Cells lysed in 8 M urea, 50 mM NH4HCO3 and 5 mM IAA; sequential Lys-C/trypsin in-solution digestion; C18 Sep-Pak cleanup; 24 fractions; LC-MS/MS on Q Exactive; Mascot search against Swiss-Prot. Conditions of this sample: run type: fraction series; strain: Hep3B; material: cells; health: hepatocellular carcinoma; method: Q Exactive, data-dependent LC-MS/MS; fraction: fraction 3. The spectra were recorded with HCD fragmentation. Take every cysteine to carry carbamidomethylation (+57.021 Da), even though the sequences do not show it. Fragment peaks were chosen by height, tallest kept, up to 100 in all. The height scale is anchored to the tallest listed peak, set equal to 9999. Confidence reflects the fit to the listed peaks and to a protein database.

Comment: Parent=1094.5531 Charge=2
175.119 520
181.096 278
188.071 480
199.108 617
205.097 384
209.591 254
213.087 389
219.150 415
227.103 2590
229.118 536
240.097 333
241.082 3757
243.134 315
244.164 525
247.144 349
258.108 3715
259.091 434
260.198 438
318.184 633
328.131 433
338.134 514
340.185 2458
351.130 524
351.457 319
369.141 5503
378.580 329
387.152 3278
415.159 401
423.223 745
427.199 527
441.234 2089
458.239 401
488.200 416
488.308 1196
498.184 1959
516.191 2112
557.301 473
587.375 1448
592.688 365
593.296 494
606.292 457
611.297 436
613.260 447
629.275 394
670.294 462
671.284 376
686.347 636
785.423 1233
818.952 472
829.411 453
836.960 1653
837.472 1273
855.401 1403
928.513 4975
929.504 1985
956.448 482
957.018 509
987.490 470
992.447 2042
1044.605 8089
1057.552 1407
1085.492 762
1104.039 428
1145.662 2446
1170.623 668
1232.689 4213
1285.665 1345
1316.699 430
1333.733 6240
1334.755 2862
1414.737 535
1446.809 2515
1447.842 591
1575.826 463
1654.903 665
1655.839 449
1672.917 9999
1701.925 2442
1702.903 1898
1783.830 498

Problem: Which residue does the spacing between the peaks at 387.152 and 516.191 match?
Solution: Spacing 129.039 -> glutamate (E), residue mass 129.043.

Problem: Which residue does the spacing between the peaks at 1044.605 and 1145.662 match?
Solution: The distance between the peaks is 101.057, which fits the residue mass of threonine (T), 101.048.

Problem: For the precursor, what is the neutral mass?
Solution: Subtract 1.00728 from the m/z and multiply the result by 2: 2187.092 Da.

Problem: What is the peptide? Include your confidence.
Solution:
  EEQEPELTSTPNFVVEVIK	0.99

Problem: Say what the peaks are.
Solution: {"181.096": "int(TP-H2O)", "199.108": "int(TP)", "219.150": "int(FV-CO)", "227.103": "int(EP)", "229.118": "int(VE)", "240.097": "int(EQ-H2O)", "241.082": "b2-H2O", "243.134": "int(EL)", "247.144": "int(FV)", "258.108": "int(EQ)", "259.091": "b2", "260.198": "y2", "340.185": "int(PEL)", "369.141": "b3-H2O", "387.152": "b3", "441.234": "int(PELT)", "458.239": "int(PNFV)", "488.200": "a4", "488.308": "y4", "498.184": "b4-H2O", "516.191": "b4", "587.375": "y5", "686.347": "int(PNFVVE)", "836.960": "y15^2+", "1044.605": "y9", "1145.662": "y10", "1232.689": "y11", "1316.699": "y12-NH3", "1333.733": "y12", "1446.809": "y13", "1654.903": "y15-H2O", "1672.917": "y15"}

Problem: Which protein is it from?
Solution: Complement component 1 Q subcomponent-binding protein, mitochondrial (C1QBP, Q07021), residues 156 to 174.

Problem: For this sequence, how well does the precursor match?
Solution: Referenced to the computed m/z of 1094.5546, the error is -1.4 ppm.